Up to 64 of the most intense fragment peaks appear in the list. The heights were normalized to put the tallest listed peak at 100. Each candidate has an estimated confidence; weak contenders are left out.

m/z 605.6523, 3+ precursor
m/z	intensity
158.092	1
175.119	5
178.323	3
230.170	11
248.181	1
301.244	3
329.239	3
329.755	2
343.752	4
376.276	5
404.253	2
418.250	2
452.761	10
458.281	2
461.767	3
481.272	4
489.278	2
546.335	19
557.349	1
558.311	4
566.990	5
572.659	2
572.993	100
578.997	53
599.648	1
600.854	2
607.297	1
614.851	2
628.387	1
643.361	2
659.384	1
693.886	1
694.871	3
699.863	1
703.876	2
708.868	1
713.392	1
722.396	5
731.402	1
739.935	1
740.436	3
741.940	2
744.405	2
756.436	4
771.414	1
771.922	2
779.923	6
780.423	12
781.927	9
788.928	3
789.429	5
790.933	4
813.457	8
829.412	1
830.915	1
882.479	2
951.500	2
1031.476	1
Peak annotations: 158.092 y(1)-NH3, 175.119 y(1), 230.170 cleaved tag, 301.244 a(1), 329.239 b(1), 343.752 b(2)++, 418.250 b(3)++, 452.761 b(4)-H3PO4++, 481.272 b(5)-H3PO4++, 489.278 y(5), 558.311 b(7)-H3PO4++, 572.993 parent-H3PO4+++, 599.648 parent-H2O+++, 607.297 b(7)++, 614.851 b(8)-H3PO4++, 643.361 b(9)-H3PO4++, 659.384 y(7), 693.886 b(10)-H3PO4++, 694.871 y(12)-H3PO4++, 722.396 b(11)-H3PO4++, 756.436 y(8), 813.457 y(9), 882.479 y(10)-H3PO4, 1031.476 y(11)-H3PO4
Assignment: [+229.1629]-VK[+229.1629]C[+45.9877]S[+79.9663]GPGLGTGVR
Estimated confidence: very high, 99%
Also possible: -
Mods: a TMT 6/10/11-plex tag on the N-terminus, a TMT 6/10/11-plex tag on K2, methylthio (MMTS) blocking on C3 and phosphorylation on S4 | Formula: C68[13C]8H134N19[15N]2O23PS2 | Share of listed intensity explained: 53% | Backbone bonds with an ion: 9 of 12 | Source protein: Filamin-C (Flnc, Q8VHX6) | Taxon: Mus musculus | Precursor neutral mass: 1813.935 Da | Order taken from the database: G9-V12

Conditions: Organism: Mus musculus. Sample details: strain: C57BL/6J; material: quadriceps muscle; extract: TiO2 phosphopeptide enrichment (acetyl-lysine flow-through); sex: male; mixed groups: young, aged, aged + Corylin, pooled reference. Peptides were generated by digestion with trypsin. The instrument used was Orbitrap Fusion Lumos.